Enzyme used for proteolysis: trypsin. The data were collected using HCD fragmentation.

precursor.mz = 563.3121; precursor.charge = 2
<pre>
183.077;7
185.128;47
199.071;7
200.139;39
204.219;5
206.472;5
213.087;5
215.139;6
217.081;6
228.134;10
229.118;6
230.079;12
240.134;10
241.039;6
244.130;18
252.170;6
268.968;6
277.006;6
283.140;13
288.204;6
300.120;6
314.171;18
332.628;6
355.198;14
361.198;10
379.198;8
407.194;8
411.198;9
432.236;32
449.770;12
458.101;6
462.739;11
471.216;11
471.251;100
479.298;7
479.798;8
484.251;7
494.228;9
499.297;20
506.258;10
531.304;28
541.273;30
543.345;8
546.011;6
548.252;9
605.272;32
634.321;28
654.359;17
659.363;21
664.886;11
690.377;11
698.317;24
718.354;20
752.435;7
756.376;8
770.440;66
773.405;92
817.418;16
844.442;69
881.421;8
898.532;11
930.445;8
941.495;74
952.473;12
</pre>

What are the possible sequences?
IAPANQVAWR
Match confidence: 0.99
Next best: nothing close

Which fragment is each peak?
b2: 185.128
int. QV-CO: 200.139
int. QV: 228.134
int. APA: 240.134
int. PAN: 283.140
y2: 361.198
int. PANQ: 411.198
y3: 432.236
y8-NH3^2+: 462.739
y8^2+: 471.251
y4: 531.304
y5: 659.363
y6-NH3: 756.376
y6: 773.405
y7: 844.442
y8: 941.495

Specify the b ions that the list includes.
b2.

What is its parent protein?
Uncharacterized protein (CT1346, Q8KCR7), residues 68 to 77.